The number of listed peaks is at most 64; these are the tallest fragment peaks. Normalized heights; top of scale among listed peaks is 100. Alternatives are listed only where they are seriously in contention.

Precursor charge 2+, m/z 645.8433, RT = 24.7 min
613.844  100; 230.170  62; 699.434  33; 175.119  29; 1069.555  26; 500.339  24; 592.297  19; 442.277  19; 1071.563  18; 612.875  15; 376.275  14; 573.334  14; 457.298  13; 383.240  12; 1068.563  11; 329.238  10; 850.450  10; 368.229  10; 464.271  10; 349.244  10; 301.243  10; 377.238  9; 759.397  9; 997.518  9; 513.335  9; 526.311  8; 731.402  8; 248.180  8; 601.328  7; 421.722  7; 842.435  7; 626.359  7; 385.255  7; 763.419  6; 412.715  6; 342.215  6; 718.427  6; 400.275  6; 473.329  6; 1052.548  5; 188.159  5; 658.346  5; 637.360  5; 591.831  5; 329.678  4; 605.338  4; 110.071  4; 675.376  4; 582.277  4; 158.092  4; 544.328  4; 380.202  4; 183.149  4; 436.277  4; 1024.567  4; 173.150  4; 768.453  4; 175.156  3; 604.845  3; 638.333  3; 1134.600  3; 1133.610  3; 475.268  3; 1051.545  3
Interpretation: [+229.1629]-FSHGTM[+15.9949]PLR [99%]
Modifications: a TMT 6/10/11-plex tag on the N-terminus and oxidation on M6
Share of listed intensity explained: 47%
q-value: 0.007
Peak identities:
m/z 613.844: prec-64^2
m/z 230.170: tag ion
m/z 175.119: y1
m/z 573.334: a3
m/z 850.450: y8-64
m/z 368.229: y3-17
m/z 464.271: b2
m/z 349.244: a1
m/z 377.238: b1
m/z 759.397: b5
m/z 731.402: a5
m/z 601.328: b3
m/z 842.435: b6-64
m/z 626.359: y6-64
m/z 385.255: y3
m/z 763.419: y7-64
m/z 658.346: b4
m/z 329.678: b4^2
m/z 110.071: H immonium
m/z 158.092: y1-17
m/z 380.202: b5^2
m/z 436.277: a2

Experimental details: The study covers Homo sapiens and Mus musculus. Conditions of this sample: method: TMT isobaric labelling, high pH reversed-phase fractionation, nanoLC-MS/MS DDA; fraction: fraction 11. Protease for the digest: trypsin. Tandem mass spectra were obtained by HCD.